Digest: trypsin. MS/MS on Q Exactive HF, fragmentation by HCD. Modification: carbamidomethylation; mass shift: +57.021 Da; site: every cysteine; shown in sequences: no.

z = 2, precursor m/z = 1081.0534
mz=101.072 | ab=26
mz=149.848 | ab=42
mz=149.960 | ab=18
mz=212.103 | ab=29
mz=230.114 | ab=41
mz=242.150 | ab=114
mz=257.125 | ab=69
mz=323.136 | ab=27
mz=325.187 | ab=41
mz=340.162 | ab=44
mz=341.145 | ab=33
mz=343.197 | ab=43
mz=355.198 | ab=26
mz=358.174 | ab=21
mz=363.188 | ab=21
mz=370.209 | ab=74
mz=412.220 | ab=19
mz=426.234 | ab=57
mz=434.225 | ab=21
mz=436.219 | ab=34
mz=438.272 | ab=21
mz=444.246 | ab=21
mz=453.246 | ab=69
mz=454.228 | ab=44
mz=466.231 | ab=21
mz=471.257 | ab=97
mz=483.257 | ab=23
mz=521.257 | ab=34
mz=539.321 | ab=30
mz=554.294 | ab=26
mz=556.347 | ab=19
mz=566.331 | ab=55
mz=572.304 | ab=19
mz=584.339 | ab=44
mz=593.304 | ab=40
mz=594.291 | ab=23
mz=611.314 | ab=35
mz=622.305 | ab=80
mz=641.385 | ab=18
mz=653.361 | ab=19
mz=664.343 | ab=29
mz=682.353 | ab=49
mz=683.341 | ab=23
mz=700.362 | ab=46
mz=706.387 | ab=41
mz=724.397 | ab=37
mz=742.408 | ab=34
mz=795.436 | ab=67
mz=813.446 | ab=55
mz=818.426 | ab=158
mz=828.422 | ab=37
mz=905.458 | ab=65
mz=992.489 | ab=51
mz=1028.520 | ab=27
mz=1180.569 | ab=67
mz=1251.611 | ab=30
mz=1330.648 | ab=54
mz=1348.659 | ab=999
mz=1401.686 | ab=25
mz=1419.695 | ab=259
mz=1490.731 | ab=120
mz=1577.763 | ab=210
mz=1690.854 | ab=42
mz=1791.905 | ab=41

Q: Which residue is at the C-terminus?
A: K (lysine).

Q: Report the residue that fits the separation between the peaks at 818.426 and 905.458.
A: Subtraction gives 87.032, which matches the residue mass of serine (S) (87.032).

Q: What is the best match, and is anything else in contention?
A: IQQTLSAAPATSSSPVTSASEK
Conf.: 0.99

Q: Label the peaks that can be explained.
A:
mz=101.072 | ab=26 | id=Imm-Q
mz=149.848 | ab=42 | id=?
mz=149.960 | ab=18 | id=?
mz=212.103 | ab=29 | id=internal-QT-H2O
mz=230.114 | ab=41 | id=internal-QT
mz=242.150 | ab=114 | id=b(2)+
mz=257.125 | ab=69 | id=internal-QQ
mz=323.136 | ab=27 | id=?
mz=325.187 | ab=41 | id=internal-QTL-H2O
mz=340.162 | ab=44 | id=internal-QQT-H2O
mz=341.145 | ab=33 | id=?
mz=343.197 | ab=43 | id=internal-QTL
mz=355.198 | ab=26 | id=?
mz=358.174 | ab=21 | id=internal-QQT
mz=363.188 | ab=21 | id=y(3)+
mz=370.209 | ab=74 | id=b(3)+
mz=412.220 | ab=19 | id=?
mz=426.234 | ab=57 | id=?
mz=434.225 | ab=21 | id=y(4)+
mz=436.219 | ab=34 | id=?
mz=438.272 | ab=21 | id=?
mz=444.246 | ab=21 | id=?
mz=453.246 | ab=69 | id=b(4)-H2O+
mz=454.228 | ab=44 | id=b(4)-NH3+
mz=466.231 | ab=21 | id=?
mz=471.257 | ab=97 | id=b(4)+
mz=483.257 | ab=23 | id=?
mz=521.257 | ab=34 | id=y(5)+
mz=539.321 | ab=30 | id=?
mz=554.294 | ab=26 | id=?
mz=556.347 | ab=19 | id=a(5)+
mz=566.331 | ab=55 | id=b(5)-H2O+
mz=572.304 | ab=19 | id=?
mz=584.339 | ab=44 | id=b(5)+
mz=593.304 | ab=40 | id=?
mz=594.291 | ab=23 | id=?
mz=611.314 | ab=35 | id=?
mz=622.305 | ab=80 | id=y(6)+
mz=641.385 | ab=18 | id=?
mz=653.361 | ab=19 | id=b(6)-H2O+
mz=664.343 | ab=29 | id=?
mz=682.353 | ab=49 | id=?
mz=683.341 | ab=23 | id=?
mz=700.362 | ab=46 | id=?
mz=706.387 | ab=41 | id=?
mz=724.397 | ab=37 | id=b(7)-H2O+
mz=742.408 | ab=34 | id=b(7)+
mz=795.436 | ab=67 | id=b(8)-H2O+
mz=813.446 | ab=55 | id=b(8)+
mz=818.426 | ab=158 | id=y(8)+
mz=828.422 | ab=37 | id=?
mz=905.458 | ab=65 | id=y(9)+
mz=992.489 | ab=51 | id=y(10)+
mz=1028.520 | ab=27 | id=?
mz=1180.569 | ab=67 | id=y(12)+
mz=1251.611 | ab=30 | id=y(13)+
mz=1330.648 | ab=54 | id=y(14)-H2O+
mz=1348.659 | ab=999 | id=y(14)+
mz=1401.686 | ab=25 | id=y(15)-H2O+
mz=1419.695 | ab=259 | id=y(15)+
mz=1490.731 | ab=120 | id=y(16)+
mz=1577.763 | ab=210 | id=y(17)+
mz=1690.854 | ab=42 | id=y(18)+
mz=1791.905 | ab=41 | id=y(19)+

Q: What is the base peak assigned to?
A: The identity of the m/z 1348.659 peak is y(14)+: the last 14 residues (PATSSSPVTSASEK), charge 1+.

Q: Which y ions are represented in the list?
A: y3, y4, y5, y6, y8, y9, y10, y12, y13, y14, y15, y16, y17, y18 and y19.

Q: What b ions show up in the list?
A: b2, b3, b4, b5, b7 and b8.